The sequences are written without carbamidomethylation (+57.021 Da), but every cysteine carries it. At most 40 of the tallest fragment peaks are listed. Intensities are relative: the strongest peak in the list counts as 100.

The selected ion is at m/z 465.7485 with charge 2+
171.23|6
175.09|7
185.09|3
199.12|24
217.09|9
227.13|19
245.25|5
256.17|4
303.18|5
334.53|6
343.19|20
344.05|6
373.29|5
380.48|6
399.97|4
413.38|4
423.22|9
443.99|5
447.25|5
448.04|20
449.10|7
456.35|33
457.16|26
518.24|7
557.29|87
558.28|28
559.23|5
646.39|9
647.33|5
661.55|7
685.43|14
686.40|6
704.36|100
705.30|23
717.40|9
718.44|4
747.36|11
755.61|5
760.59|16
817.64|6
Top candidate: IIGEEVDR 99%
Mods: none | Formula: C39H67N11O15 | Monoisotopic mass: 929.4818 Da | Bonds covered: 3 of 7 | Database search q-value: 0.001 | Taxon: Thermaerobacillus caldiproteolyticus | Residues the ladder does not order: G3-E4, E5-D7
Ion assignments:
175.09 → y1
199.12 → a2
227.13 → b2
256.17 → a3
413.38 → b4
456.35 → parent-H2O(2+)
518.24 → y4
704.36 → y6
705.30 → y6+i

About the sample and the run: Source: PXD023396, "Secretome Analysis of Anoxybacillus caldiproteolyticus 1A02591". Organism(s): Thermaerobacillus caldiproteolyticus. Peptides were generated by digestion with trypsin. How were the spectra acquired? On LTQ Orbitrap Elite, using CID. Fragment tolerance: 0.5 m/z.